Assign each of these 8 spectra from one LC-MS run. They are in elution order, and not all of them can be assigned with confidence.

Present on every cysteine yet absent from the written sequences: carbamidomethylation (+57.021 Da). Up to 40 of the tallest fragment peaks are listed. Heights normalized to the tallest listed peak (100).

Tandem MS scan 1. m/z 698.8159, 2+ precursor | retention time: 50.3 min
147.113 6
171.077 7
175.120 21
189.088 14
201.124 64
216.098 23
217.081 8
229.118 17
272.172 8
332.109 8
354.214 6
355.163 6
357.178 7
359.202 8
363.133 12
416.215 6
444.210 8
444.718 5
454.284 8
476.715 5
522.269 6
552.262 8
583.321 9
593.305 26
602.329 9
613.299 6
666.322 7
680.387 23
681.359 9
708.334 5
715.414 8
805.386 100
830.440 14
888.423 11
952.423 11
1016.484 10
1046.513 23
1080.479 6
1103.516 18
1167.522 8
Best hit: DISGAM[Oxidation]PDAYSPR selected as M+1, 0.99
PTMs: oxidation on M6
Formula: C58H90N16O22S
Annotated peaks: 805.386 [y7], 201.124 [a2], 593.305 [y5], 216.098 [internal-SGA], 175.120 [y1], 1103.516 [y11-CH4SO], 229.118 [b2], 363.133 [internal-SGAM[Oxidation]], 952.423 [y8], 888.423 [y8-CH4SO], 1016.484 [y10-CH4SO], 444.210 [b5], 272.172 [y2], 359.202 [y3], 1167.522 [y11], 1080.479 [y10], 522.269 [y4], 416.215 [a5], 355.163 [b4-H2O], 476.715 [y8++], 708.334 [y6], 444.718 [y8-CH4SO++]

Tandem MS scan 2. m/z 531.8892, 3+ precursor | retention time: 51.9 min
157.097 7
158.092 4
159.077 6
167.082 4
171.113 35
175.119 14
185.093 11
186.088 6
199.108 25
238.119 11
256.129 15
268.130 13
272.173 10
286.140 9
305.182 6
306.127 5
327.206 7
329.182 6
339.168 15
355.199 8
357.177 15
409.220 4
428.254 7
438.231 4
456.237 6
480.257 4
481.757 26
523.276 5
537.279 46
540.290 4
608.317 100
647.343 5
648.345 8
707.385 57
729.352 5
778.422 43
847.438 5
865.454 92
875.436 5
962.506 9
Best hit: DQDSTDDFEHLDR selected as M+1, 0.55
Annotated peaks: 175.119 [y1], 158.092 [y1-NH3], 540.290 [y4]

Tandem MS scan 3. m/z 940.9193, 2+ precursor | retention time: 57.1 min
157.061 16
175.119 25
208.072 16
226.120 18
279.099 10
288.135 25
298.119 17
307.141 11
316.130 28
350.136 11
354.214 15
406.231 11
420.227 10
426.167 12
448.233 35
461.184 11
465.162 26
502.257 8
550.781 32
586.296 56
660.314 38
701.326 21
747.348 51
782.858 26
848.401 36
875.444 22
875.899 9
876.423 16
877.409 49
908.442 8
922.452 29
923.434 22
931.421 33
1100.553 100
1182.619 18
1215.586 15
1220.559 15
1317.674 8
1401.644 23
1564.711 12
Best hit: EWYGEDPQKSPDLCR selected as M+1, 0.99
PTMs: only the fixed ones
Formula: C81H118N22O28S
Annotated peaks: 1100.553 [y9], 747.348 [y6], 660.314 [y5], 448.233 [y3], 931.421 [precursor-H2O++], 550.781 [y9++], 316.130 [b2], 782.858 [y13++], 465.162 [internal-YGED], 288.135 [a2], 175.119 [y1], 1401.644 [y12], 875.444 [y7], 701.326 [y12++], 226.120 [internal-PQ], 298.119 [b2-H2O], 354.214 [internal-PQK], 1215.586 [y10], 1564.711 [y13], 461.184 [b3-H2O], 350.136 [internal-YGE], 875.899 [y14++], 502.257 [y8++]

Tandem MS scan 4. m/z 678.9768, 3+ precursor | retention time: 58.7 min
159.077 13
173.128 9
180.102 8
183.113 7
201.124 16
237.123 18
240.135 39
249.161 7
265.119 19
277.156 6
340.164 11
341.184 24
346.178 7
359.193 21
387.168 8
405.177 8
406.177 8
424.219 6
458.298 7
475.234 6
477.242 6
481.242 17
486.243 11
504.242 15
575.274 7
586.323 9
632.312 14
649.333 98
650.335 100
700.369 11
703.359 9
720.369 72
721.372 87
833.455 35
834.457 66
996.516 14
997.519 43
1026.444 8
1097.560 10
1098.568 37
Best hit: CHVANNQAICTCLPGYR selected as M+1, 0.50
Annotated peaks: 1026.444 [y8], 475.234 [y4-NH3]

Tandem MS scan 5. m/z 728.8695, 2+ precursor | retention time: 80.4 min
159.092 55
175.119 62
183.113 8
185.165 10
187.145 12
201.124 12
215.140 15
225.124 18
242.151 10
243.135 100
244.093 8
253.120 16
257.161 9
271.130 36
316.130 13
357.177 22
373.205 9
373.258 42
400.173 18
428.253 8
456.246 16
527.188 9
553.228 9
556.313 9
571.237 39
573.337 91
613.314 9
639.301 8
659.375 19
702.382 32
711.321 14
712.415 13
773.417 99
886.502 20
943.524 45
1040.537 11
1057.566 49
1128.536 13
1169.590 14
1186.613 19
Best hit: [Acetyl]-DLENGLAEPSITR, 0.80
Annotated peaks: 243.135 [a2], 773.417 [y7], 573.337 [y5], 175.119 [y1], 1057.566 [y10], 943.524 [y9], 571.237 [b5], 271.130 [b2], 702.382 [y6], 357.177 [internal-LEN], 886.502 [y8], 1186.613 [y11], 400.173 [b3], 253.120 [b2-H2O], 215.140 [internal-IT], 1169.590 [y11-NH3], 201.124 [internal-SI], 187.145 [internal-IT-CO], 1040.537 [y10-NH3], 242.151 [internal-GLA], 556.313 [y5-NH3], 553.228 [b5-H2O], 183.113 [internal-SI-H2O], 244.093 [internal-EN]

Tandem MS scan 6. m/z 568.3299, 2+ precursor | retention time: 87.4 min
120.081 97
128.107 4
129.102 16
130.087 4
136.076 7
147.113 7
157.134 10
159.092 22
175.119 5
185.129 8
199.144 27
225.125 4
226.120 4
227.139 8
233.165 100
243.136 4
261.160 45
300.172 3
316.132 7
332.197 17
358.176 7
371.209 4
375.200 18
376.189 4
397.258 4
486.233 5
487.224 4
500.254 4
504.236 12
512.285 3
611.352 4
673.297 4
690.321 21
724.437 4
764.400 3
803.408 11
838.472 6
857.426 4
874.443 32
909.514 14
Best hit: [Acetyl]-AIANIVDHLK, 0.35
Annotated peaks: 199.144 [a2], 129.102 [y1-H2O], 909.514 [y8], 227.139 [b2], 147.113 [y1], 838.472 [y7], 397.258 [y3], 130.087 [y1-NH3], 611.352 [y5], 724.437 [y6], 512.285 [y4]

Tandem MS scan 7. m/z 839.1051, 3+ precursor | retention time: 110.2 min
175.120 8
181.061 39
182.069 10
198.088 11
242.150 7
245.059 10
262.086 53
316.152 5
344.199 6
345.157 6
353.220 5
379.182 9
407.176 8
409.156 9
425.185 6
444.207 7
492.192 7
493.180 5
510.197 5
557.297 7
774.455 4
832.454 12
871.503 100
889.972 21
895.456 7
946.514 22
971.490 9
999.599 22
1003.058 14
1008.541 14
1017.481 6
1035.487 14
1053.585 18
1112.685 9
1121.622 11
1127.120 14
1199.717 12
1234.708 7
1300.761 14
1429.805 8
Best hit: NM[Oxidation]FTLLDSFETSLKPGTNIITR selected as M+1, 0.99
PTMs: oxidation on M2
Formula: C111H180N28O36S
Annotated peaks: 871.503 [y8], 262.086 [b2], 946.514 [y17++], 999.599 [y9], 889.972 [y16++], 1053.585 [y19++], 1127.120 [y20++], 1003.058 [y18++], 1300.761 [y12], 1199.717 [y11], 832.454 [y15++], 198.088 [b2-CH4SO], 245.059 [b2-NH3], 409.156 [b3], 1112.685 [y10], 175.120 [y1], 1429.805 [y13], 492.192 [b4-H2O], 345.157 [b3-CH4SO], 316.152 [internal-LDS], 493.180 [b4-NH3], 774.455 [y7]

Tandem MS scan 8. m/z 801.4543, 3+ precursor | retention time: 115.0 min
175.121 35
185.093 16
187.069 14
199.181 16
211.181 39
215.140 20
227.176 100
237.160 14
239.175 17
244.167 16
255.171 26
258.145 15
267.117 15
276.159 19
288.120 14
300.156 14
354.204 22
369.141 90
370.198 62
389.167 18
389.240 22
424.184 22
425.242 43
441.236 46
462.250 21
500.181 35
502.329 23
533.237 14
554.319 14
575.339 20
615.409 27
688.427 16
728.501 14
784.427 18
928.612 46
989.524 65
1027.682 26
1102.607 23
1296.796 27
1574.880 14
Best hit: [Delta:H(2)C(2)]-LVDAITTADYNTAVSLILLLEK, 0.40
Annotated peaks: 928.612 [y8], 425.242 [b4], 211.181 [a2], 615.409 [y5], 1296.796 [y12-NH3], 1027.682 [y9], 502.329 [y4], 389.240 [y3], 354.204 [b3], 276.159 [y2], 389.167 [internal-TTAD], 239.175 [b2], 258.145 [y2-H2O], 728.501 [y6], 300.156 [internal-DAI], 1574.880 [y14-NH3], 288.120 [internal-TAD]

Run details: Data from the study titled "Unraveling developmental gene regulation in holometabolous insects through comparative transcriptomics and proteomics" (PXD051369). Sample: Bombyx mori. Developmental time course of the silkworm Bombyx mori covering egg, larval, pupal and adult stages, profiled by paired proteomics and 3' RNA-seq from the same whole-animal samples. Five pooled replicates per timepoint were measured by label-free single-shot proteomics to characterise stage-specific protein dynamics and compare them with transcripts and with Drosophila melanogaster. Conditions of this sample: material: whole animal; time: pupa, day 3 post-pupation; stage: pupa. Proteins were subjected to digestion with trypsin. Instrument: Orbitrap Exploris 480 (fragmentation by HCD).